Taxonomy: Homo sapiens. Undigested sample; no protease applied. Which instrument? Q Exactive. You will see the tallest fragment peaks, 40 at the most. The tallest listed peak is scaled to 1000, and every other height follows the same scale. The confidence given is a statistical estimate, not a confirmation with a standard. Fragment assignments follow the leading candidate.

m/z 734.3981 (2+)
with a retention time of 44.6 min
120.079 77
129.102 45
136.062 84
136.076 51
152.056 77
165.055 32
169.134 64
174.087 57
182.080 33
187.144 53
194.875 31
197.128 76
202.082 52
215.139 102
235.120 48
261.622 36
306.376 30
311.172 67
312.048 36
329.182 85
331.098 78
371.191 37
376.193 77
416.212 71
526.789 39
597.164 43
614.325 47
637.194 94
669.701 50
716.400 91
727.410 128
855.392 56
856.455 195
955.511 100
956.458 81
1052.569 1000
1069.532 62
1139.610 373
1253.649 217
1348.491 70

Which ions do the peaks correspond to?
y5 = 614.325, y6 = 727.410, y7 = 856.455, y8 = 955.511, y9 = 1052.569, y9^2+ = 526.789, y11 = 1253.649, b2 = 215.139, b3 = 329.182, b4 = 416.212, b10 = 1139.610, b2-18 = 197.128, b3-18 = 311.172, a2 = 187.144, int NS-28 = 174.087, int NS = 202.082

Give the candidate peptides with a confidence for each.
LTNSPVELREPNV
ID confidence: almost certain

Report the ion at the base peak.
Peak at m/z 1052.569, assigned y9: the last 9 residues (PVELREPNV), charge 1+.

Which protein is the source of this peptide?
HLA class II histocompatibility antigen, DR alpha chain (HLA-DRA, P01903), residues 117 to 129.